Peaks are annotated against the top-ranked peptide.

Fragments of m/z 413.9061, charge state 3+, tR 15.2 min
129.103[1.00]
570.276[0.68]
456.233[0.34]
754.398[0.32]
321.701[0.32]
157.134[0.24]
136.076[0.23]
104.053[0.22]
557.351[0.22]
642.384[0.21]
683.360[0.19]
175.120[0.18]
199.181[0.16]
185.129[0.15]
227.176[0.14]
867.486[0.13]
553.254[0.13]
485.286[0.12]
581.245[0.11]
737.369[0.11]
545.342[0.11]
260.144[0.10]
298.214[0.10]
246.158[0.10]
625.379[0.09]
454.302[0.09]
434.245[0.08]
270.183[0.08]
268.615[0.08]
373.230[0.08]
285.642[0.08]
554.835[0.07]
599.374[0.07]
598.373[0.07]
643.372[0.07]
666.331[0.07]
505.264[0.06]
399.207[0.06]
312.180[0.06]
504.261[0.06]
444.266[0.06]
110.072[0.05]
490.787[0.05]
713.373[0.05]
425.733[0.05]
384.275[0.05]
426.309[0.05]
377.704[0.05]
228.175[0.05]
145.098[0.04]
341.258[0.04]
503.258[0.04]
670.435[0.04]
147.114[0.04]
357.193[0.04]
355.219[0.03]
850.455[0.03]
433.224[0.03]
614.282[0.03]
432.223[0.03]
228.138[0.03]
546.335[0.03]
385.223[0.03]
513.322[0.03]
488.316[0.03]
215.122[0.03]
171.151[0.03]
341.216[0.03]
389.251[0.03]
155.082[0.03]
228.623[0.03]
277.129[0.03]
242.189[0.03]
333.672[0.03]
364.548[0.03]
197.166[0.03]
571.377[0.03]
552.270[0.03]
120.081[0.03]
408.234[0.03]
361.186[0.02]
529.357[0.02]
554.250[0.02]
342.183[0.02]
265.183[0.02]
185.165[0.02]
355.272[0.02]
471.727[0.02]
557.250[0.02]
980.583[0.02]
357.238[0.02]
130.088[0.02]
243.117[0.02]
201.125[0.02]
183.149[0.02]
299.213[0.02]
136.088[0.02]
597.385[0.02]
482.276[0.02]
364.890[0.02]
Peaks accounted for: imm(M) (104.053) | imm(H) (110.072) | int. LA-CO (157.134) | y1 (175.120) | int. LA (185.129) | int. IL-CO (199.181) | int. IL (227.176) | int. IN (228.138) | y4++ (228.623) | int. KI (242.189) | b2-NH3 (243.117) | b2 (260.144) | y5-NH3++ (277.129) | y5++ (285.642) | int. ILA (298.214) | y2 (312.180) | y6-NH3++ (333.672) | y6++ (342.183) | b3-H2O (355.219) | int. KIL (355.272) | b3 (373.230) | y7++ (377.704) | y3 (399.207) | p-NH3+++ (408.234) | y8-NH3++ (425.733) | int. KILA (426.309) | y8++ (434.245) | y4 (456.233) | y9-NH3++ (482.276) | y9++ (490.787) | a5 (529.357) | y5-H2O (552.270) | y5-NH3 (553.254) | y10++ (554.835) | b5 (557.351) | y5 (570.276) | y6-NH3 (666.331) | b6 (670.435) | y6 (683.360) | y7-NH3 (737.369) | y7 (754.398) | y8-NH3 (850.455) | y8 (867.486)
Assignment: MKILAINGSHR (99%)
Modifications: none
Elemental formula: C53H94N18O14S
Theoretical neutral mass: 1238.6918 Da
Error: +3.8 ppm
Bond coverage: 10 of 10
Source protein: Flavodoxin family protein (GFC01_00905, A0A6N7ILK0)
Residues: 1-11
Observed mass: 1238.696 Da
Order taken from the database: none

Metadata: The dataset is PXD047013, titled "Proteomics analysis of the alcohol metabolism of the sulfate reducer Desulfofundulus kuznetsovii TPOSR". The sample analysed here came from Desulfofundulus sp. TPOSR. Protein digestion was performed with trypsin. Recorded with HCD fragmentation (instrument: Orbitrap Exploris 480).